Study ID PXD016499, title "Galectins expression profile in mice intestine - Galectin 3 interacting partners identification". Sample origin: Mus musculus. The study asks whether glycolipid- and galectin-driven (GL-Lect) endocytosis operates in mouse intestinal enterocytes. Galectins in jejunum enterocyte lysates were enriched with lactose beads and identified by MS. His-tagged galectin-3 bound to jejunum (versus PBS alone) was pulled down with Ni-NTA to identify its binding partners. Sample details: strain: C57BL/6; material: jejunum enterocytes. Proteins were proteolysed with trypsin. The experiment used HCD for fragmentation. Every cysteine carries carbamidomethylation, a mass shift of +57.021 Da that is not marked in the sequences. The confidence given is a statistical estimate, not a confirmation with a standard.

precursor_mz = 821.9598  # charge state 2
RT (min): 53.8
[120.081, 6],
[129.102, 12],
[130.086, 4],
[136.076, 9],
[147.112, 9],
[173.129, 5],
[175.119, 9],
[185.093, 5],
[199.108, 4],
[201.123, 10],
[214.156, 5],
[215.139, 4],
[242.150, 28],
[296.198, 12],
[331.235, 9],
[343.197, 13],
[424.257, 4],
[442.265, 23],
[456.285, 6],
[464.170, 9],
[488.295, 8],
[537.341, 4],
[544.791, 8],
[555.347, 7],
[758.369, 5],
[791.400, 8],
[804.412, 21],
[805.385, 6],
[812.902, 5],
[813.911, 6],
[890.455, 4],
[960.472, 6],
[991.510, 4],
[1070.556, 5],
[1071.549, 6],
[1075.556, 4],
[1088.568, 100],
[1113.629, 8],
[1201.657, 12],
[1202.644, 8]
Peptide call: VTLQIPTSSLDANRK
How sure: 0.99
Elemental formula: C70H123N21O24
Monoisotopic mass: 1641.9050 Da
Error: +0.0 ppm
Matched intensity: 69%
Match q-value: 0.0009
From protein: Kinesin family member 13B (Kif13b, A0A286YCV9)
Position in protein: 715-729
Order not shown by the fragments: V1-T2, L3-Q4, S8-D11, A12-R14
Fragment matches: y10+ = 1088.568, int(LQ) = 242.150, b4+ = 442.265, int(TLQ) = 343.197, y1-H2O+ = 129.102, y11+ = 1201.657, b3-H2O+ = 296.198, b2+ = 201.123, y1+ = 147.112, y10++ = 544.791, y4+ = 488.295, b5+ = 555.347, y10-NH3+ = 1071.549, int(LQ-CO) = 214.156, y10-H2O+ = 1070.556, a2+ = 173.129, int(TL) = 215.139, b4-H2O+ = 424.257, y1-NH3+ = 130.086, y9+ = 991.510, b5-H2O+ = 537.341, int(PT) = 199.108, y8+ = 890.455